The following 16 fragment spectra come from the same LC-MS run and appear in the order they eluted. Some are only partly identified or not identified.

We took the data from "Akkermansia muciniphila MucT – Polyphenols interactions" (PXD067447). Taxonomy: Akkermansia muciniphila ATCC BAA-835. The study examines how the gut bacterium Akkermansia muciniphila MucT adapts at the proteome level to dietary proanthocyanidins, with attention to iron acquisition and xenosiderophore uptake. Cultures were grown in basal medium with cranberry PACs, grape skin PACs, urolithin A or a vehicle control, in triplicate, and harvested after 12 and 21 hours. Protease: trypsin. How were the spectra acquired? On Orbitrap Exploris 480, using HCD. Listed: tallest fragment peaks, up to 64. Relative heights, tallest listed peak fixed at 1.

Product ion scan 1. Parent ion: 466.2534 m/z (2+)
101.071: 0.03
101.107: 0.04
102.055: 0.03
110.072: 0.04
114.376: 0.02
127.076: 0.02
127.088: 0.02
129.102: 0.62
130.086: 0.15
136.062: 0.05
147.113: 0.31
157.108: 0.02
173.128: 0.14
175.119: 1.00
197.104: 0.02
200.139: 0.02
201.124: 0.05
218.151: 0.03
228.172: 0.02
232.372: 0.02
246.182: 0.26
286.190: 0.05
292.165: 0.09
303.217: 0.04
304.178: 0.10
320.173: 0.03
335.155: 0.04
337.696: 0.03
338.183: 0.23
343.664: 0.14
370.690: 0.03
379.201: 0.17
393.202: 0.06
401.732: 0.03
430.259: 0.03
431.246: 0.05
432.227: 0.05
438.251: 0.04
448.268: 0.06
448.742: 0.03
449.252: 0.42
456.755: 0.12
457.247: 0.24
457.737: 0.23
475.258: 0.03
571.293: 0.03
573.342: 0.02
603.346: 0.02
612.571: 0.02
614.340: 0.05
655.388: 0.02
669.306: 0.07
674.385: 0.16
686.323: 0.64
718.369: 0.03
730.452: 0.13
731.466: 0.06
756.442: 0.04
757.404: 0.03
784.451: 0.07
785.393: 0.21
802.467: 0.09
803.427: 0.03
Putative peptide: unidentified
Precursor neutral mass: 930.492 Da

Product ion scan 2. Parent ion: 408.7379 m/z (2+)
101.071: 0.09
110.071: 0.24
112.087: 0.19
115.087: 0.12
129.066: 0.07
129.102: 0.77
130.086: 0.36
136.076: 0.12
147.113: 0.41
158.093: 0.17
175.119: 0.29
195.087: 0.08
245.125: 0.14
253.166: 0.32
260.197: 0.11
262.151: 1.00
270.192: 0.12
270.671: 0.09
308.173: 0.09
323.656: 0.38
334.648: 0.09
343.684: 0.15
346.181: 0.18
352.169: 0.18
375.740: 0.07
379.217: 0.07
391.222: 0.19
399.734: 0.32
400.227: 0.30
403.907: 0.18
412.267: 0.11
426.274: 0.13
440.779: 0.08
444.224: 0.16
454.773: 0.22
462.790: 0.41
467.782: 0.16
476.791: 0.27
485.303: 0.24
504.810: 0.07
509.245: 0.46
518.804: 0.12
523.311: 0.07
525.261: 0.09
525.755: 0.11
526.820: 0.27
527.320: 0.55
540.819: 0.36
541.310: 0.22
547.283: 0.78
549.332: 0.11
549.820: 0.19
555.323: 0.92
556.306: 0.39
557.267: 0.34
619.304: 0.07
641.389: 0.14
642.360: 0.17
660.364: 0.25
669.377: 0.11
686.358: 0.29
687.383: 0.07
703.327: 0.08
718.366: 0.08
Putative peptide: not identified
Precursor neutral mass: 815.461 Da

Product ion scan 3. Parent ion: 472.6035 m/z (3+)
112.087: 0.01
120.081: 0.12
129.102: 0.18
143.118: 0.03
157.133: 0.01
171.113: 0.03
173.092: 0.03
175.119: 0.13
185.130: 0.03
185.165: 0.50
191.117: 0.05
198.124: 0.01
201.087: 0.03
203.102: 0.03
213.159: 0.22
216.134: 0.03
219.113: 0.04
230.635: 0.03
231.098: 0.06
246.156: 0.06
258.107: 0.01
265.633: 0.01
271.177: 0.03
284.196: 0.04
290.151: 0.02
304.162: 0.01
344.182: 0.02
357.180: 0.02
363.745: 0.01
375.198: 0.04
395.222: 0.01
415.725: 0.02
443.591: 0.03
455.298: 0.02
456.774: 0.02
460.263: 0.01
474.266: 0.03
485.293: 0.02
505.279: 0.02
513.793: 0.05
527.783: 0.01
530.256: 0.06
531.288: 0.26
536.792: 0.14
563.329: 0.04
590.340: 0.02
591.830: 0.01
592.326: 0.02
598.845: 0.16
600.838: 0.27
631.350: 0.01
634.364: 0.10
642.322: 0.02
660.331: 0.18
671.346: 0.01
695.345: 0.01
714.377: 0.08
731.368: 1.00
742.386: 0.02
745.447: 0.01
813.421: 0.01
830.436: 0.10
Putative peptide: unassigned
Precursor neutral mass: 1414.789 Da
A peptide near this m/z would explain some peaks: LVAEGVEAR [z=2] - y1 175.12, b2 213.16, y2 246.16, b3 284.20, y3 375.20, y4 474.27, y5 531.29, y6 660.33, y7 731.37, y8 830.44

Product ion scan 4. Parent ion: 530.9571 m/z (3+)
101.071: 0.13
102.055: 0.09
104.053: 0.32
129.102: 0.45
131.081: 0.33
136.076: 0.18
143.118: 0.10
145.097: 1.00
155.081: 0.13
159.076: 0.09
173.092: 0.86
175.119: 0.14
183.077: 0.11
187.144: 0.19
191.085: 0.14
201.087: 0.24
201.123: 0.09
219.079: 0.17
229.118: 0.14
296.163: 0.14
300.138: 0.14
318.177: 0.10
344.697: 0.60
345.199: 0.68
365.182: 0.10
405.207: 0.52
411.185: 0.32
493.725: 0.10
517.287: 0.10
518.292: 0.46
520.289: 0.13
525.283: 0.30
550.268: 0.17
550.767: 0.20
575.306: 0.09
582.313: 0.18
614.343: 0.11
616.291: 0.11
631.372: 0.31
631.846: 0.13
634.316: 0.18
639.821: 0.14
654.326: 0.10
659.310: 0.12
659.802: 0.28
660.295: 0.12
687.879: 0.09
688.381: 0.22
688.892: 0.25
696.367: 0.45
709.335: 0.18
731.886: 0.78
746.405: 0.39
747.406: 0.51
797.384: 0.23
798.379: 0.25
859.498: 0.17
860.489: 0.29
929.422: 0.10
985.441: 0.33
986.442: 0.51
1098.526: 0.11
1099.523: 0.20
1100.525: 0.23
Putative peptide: KALDFLNREIRES (90%)
Cleavages seen: 4 of 12 | Precursor neutral mass: 1589.849 Da | Order not fixed by the main ion series: F5-S13
Fragment assignments:
101.071: 0.13 none
102.055: 0.09 Imm-E
104.053: 0.32 none
129.102: 0.45 none
131.081: 0.33 none
136.076: 0.18 none
143.118: 0.10 none
145.097: 1.00 none
155.081: 0.13 none
159.076: 0.09 none
173.092: 0.86 none
175.119: 0.14 none
183.077: 0.11 none
187.144: 0.19 none
191.085: 0.14 none
201.087: 0.24 none
201.123: 0.09 none
219.079: 0.17 none
229.118: 0.14 none
296.163: 0.14 none
300.138: 0.14 none
318.177: 0.10 none
344.697: 0.60 none
345.199: 0.68 none
365.182: 0.10 none
405.207: 0.52 none
411.185: 0.32 none
493.725: 0.10 none
517.287: 0.10 none
518.292: 0.46 none
520.289: 0.13 none
525.283: 0.30 precursor-NH3^3+
550.268: 0.17 none
550.767: 0.20 none
575.306: 0.09 none
582.313: 0.18 y9^2+
614.343: 0.11 none
616.291: 0.11 y5-NH3
631.372: 0.31 none
631.846: 0.13 none
634.316: 0.18 none
639.821: 0.14 y10^2+
654.326: 0.10 none
659.310: 0.12 none
659.802: 0.28 none
660.295: 0.12 none
687.879: 0.09 none
688.381: 0.22 none
688.892: 0.25 none
696.367: 0.45 y11^2+
709.335: 0.18 none
731.886: 0.78 y12^2+
746.405: 0.39 none
747.406: 0.51 none
797.384: 0.23 none
798.379: 0.25 none
859.498: 0.17 none
860.489: 0.29 none
929.422: 0.10 none
985.441: 0.33 none
986.442: 0.51 none
1098.526: 0.11 none
1099.523: 0.20 none
1100.525: 0.23 none
Another precursor seems to contribute: TAVSMLGMYDDRTK [z=3] - b2 173.09, y5 634.32, y6 797.38, y8 985.44, y9 1098.53

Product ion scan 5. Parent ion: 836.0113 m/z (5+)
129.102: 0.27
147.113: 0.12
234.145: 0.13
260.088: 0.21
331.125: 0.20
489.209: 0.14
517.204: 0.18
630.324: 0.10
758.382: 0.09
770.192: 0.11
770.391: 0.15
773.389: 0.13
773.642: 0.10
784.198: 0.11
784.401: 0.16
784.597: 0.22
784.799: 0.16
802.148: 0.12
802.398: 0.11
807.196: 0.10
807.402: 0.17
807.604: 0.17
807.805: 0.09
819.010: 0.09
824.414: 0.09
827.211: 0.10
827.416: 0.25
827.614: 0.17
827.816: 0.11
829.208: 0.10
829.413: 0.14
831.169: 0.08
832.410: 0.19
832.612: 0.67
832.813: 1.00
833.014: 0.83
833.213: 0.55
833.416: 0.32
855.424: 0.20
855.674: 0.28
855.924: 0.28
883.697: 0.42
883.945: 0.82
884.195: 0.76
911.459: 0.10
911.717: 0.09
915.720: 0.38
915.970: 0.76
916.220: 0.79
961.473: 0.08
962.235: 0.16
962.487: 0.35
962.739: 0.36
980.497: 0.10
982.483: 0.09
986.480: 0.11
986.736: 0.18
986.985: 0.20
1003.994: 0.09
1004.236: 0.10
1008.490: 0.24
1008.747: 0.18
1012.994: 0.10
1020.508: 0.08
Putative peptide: unidentified
Precursor neutral mass: 4175.020 Da

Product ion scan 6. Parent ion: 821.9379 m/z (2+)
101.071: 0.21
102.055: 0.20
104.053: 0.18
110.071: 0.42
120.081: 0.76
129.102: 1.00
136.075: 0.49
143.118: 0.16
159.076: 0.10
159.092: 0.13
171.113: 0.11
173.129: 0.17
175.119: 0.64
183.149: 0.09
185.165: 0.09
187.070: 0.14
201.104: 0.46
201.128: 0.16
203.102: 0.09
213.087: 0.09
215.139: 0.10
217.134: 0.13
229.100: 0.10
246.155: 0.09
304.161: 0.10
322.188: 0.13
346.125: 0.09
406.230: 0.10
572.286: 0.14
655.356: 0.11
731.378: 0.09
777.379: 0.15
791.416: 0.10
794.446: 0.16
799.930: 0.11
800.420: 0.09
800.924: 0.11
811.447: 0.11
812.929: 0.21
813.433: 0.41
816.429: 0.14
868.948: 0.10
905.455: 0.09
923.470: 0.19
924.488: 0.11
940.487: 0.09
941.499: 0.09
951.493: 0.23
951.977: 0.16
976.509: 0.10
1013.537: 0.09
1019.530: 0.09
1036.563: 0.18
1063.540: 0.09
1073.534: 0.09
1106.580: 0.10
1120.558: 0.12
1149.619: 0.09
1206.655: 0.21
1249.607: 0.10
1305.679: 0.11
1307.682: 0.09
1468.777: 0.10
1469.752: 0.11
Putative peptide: GGFGTGLLERFGLYR (85%)
Cleavages seen: 5 of 14 | Precursor neutral mass: 1641.861 Da | Order not fixed by the main ion series: G1-L8, F11-L13
Fragment assignments:
101.071: 0.21 none
102.055: 0.20 Imm-E
104.053: 0.18 none
110.071: 0.42 none
120.081: 0.76 Imm-F
129.102: 1.00 none
136.075: 0.49 Imm-Y
143.118: 0.16 none
159.076: 0.10 none
159.092: 0.13 none
171.113: 0.11 none
173.129: 0.17 none
175.119: 0.64 y1
183.149: 0.09 none
185.165: 0.09 none
187.070: 0.14 none
201.104: 0.46 none
201.128: 0.16 none
203.102: 0.09 none
213.087: 0.09 none
215.139: 0.10 none
217.134: 0.13 none
229.100: 0.10 none
246.155: 0.09 none
304.161: 0.10 none
322.188: 0.13 none
346.125: 0.09 none
406.230: 0.10 none
572.286: 0.14 b7-H2O
655.356: 0.11 y5
731.378: 0.09 none
777.379: 0.15 none
791.416: 0.10 none
794.446: 0.16 y6-NH3
799.930: 0.11 none
800.420: 0.09 none
800.924: 0.11 none
811.447: 0.11 y6
812.929: 0.21 precursor-H2O^2+
813.433: 0.41 precursor-NH3^2+
816.429: 0.14 none
868.948: 0.10 none
905.455: 0.09 none
923.470: 0.19 y7-NH3
924.488: 0.11 none
940.487: 0.09 y7
941.499: 0.09 none
951.493: 0.23 none
951.977: 0.16 none
976.509: 0.10 none
1013.537: 0.09 none
1019.530: 0.09 none
1036.563: 0.18 y8-NH3
1063.540: 0.09 none
1073.534: 0.09 none
1106.580: 0.10 none
1120.558: 0.12 none
1149.619: 0.09 y9-NH3
1206.655: 0.21 y10-NH3
1249.607: 0.10 none
1305.679: 0.11 b13
1307.682: 0.09 y11-NH3
1468.777: 0.10 b14
1469.752: 0.11 none

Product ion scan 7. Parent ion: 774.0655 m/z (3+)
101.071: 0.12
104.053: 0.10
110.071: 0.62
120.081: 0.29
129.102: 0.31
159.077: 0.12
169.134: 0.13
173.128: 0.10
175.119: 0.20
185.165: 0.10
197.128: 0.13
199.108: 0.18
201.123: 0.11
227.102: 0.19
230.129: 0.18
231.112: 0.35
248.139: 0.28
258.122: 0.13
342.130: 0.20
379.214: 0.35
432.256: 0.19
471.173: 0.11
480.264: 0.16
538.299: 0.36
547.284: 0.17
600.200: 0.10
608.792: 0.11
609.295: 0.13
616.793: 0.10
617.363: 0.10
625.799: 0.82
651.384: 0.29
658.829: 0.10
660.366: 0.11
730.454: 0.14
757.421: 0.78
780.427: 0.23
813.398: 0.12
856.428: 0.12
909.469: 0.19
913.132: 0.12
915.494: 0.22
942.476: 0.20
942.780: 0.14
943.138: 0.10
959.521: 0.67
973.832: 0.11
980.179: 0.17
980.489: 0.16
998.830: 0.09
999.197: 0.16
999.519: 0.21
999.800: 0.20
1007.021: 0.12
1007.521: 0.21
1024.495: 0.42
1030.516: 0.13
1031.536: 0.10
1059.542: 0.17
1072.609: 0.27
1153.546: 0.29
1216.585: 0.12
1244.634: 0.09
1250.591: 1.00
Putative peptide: no reliable match
Precursor neutral mass: 2319.175 Da

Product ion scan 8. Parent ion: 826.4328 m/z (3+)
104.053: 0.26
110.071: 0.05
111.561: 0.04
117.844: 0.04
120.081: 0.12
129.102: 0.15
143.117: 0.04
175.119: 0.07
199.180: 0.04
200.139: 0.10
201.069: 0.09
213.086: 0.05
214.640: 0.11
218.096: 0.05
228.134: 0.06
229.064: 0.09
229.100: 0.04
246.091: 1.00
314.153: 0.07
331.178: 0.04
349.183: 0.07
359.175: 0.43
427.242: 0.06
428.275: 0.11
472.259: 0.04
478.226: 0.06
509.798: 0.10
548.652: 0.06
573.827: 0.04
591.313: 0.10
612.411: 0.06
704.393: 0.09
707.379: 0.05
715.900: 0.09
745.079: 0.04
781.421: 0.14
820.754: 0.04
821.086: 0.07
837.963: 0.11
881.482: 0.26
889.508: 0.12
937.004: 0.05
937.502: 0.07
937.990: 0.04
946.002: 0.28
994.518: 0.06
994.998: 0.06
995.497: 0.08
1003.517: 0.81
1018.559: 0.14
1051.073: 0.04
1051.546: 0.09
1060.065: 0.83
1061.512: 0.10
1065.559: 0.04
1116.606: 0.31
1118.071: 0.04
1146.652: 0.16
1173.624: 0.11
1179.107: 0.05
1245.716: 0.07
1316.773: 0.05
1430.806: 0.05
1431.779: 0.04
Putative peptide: none found
Precursor neutral mass: 2476.277 Da

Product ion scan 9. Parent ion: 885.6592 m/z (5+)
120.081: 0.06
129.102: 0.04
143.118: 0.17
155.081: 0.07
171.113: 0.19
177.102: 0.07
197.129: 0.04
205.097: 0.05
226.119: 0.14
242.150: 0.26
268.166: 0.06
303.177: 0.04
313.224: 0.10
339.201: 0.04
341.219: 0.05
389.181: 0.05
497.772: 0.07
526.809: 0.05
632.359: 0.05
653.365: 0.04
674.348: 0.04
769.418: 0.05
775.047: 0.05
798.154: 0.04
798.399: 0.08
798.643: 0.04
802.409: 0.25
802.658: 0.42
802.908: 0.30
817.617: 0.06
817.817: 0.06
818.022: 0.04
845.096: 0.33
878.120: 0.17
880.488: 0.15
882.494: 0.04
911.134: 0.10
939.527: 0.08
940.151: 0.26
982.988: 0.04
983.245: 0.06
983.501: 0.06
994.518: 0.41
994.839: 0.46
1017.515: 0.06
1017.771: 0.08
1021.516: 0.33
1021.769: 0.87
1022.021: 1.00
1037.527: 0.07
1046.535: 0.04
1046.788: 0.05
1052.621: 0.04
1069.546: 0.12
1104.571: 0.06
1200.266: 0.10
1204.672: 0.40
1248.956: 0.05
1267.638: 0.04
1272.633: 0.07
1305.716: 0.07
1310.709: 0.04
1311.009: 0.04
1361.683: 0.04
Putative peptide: unknown
Precursor neutral mass: 4423.260 Da

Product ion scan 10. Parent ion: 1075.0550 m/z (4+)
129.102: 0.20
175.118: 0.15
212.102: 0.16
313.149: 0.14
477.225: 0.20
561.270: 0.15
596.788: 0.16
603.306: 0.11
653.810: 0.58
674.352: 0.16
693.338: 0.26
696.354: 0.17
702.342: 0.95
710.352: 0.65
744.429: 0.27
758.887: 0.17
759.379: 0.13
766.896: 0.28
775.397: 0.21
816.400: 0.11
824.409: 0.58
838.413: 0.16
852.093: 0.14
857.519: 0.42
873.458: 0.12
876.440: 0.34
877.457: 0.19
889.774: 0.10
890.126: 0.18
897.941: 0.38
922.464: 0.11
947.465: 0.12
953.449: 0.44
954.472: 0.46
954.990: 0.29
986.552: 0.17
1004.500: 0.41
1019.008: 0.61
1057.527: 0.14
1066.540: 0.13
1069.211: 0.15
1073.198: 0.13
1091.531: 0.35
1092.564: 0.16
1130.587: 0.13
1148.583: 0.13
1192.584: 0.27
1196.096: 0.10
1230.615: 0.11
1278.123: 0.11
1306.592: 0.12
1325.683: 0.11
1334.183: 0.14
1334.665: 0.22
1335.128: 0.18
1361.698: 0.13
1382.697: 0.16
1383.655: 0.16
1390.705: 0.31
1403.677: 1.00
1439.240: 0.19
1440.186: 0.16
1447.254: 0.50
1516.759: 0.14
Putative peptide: unassigned
Precursor neutral mass: 4296.191 Da

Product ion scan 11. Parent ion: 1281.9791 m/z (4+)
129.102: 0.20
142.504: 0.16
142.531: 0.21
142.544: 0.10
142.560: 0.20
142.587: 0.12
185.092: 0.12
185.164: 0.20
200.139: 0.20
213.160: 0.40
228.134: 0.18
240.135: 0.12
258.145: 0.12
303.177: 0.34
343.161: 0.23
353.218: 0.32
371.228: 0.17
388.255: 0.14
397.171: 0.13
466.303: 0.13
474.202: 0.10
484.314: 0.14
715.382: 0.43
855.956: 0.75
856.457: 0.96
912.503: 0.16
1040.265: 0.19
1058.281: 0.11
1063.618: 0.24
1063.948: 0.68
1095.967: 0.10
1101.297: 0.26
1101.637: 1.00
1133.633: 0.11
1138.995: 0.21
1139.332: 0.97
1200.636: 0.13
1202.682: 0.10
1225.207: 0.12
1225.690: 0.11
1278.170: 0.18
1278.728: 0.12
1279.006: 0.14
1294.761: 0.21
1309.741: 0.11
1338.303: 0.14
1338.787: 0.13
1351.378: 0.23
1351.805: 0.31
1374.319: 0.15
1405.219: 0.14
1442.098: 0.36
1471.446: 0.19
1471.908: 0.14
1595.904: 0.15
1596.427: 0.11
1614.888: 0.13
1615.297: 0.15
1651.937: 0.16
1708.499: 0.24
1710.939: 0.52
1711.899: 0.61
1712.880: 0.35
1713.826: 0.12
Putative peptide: unknown
Precursor neutral mass: 5123.887 Da

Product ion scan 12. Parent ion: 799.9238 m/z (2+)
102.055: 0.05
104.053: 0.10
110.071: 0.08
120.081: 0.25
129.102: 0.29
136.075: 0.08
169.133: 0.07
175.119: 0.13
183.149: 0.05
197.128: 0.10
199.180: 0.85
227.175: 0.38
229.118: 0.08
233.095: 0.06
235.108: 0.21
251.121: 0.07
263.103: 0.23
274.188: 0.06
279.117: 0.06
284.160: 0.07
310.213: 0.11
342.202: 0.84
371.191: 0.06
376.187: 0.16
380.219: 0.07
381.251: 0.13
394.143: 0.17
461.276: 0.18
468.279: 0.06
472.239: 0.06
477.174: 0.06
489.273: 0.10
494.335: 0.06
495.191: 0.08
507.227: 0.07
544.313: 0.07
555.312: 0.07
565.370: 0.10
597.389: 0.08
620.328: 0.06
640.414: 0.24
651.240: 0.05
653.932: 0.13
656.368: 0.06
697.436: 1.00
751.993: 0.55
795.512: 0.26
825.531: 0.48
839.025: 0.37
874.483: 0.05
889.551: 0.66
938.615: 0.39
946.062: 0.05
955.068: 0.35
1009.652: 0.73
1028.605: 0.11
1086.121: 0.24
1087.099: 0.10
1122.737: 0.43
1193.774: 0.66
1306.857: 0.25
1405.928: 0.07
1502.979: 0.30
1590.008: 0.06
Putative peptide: unassigned
Precursor neutral mass: 1597.833 Da
A peptide near this m/z would explain some peaks: LLDFMTSSPVIAIALKGPGVIVR [z=3] - y1 175.12, b2 227.18, y2 274.19, b3 342.20, b4 489.27, y6 640.41, y7 697.44, y8 825.53, y9 938.62, y10 1009.65, y11 1122.74, y12 1193.77, y13 1306.86, y14 1405.93, y15 1502.98, y16 1590.01

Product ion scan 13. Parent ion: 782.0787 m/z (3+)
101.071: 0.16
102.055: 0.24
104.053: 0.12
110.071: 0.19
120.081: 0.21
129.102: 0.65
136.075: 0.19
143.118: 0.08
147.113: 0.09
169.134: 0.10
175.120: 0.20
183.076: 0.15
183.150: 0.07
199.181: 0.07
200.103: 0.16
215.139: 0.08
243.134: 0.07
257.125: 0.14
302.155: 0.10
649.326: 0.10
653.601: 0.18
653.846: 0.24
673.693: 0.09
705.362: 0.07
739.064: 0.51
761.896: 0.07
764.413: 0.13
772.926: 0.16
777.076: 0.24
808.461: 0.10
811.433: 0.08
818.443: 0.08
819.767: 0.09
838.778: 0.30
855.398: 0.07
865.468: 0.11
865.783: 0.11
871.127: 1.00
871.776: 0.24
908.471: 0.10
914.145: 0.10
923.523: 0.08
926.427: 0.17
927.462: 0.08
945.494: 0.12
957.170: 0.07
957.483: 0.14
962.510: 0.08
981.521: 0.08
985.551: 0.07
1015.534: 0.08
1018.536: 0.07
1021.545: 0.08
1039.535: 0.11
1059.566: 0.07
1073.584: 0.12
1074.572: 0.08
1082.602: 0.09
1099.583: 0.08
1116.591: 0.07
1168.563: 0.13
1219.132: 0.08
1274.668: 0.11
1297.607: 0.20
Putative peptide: no reliable match
Precursor neutral mass: 2343.214 Da
A peptide near this m/z would explain some peaks: SGGDEGRPVALEEPGQNPVSAAFRQVAEQCARVVLDR [z=5] - y1 175.12, b9 855.40, b10 926.43, y9 1059.57, b12 1168.56, b13 1297.61

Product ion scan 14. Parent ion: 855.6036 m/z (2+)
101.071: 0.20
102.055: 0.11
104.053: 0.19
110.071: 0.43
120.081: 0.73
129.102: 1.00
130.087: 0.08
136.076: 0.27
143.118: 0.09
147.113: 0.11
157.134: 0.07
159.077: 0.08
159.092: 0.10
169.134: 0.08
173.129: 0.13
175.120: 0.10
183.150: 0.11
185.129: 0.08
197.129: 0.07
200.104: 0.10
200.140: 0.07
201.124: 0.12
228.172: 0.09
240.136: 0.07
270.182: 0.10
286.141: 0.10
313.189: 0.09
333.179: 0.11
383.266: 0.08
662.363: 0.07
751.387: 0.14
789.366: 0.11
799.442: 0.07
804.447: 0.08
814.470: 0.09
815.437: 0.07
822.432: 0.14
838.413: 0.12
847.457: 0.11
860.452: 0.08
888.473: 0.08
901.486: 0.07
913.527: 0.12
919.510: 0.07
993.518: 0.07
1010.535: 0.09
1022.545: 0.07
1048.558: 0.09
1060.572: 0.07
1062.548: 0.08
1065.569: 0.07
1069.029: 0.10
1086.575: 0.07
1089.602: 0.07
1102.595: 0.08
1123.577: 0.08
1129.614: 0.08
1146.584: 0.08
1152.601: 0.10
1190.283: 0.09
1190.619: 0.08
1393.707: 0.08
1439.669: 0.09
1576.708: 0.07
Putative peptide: no reliable match
Precursor neutral mass: 1709.193 Da

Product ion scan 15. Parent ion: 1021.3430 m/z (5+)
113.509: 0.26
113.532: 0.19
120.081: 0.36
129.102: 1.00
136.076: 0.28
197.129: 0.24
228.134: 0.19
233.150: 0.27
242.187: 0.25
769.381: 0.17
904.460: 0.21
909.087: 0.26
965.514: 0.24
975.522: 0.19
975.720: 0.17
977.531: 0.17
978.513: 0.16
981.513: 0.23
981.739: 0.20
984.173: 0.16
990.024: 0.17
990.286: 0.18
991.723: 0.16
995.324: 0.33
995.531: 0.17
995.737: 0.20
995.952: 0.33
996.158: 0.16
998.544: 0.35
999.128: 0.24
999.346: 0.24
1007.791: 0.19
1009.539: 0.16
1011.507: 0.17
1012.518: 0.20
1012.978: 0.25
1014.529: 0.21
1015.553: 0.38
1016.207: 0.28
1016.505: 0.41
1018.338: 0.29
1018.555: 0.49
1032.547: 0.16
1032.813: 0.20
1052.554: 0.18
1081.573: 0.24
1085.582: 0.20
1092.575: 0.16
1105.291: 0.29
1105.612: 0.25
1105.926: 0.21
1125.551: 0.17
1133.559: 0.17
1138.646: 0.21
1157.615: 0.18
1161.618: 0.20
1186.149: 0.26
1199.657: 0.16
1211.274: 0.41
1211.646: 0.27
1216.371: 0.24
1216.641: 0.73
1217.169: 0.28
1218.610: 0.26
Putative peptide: unassigned
Precursor neutral mass: 5101.679 Da

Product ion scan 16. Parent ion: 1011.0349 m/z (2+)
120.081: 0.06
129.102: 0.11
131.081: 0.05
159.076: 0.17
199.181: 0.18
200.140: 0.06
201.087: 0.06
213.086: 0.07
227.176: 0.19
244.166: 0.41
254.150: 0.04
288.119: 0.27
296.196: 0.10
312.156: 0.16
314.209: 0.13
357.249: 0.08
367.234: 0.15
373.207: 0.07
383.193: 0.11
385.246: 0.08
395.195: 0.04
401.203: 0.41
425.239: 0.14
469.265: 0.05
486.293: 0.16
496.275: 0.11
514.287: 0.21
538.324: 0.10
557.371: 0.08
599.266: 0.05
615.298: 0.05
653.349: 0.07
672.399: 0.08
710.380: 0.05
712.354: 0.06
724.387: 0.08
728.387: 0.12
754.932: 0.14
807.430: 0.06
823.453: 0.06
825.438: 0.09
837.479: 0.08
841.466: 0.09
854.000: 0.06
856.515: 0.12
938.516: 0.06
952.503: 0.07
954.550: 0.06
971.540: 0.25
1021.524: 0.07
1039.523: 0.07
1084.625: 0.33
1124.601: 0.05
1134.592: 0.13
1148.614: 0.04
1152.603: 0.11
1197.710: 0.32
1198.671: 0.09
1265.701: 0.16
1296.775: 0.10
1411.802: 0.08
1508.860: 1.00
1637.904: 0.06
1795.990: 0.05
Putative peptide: unknown
Precursor neutral mass: 2020.055 Da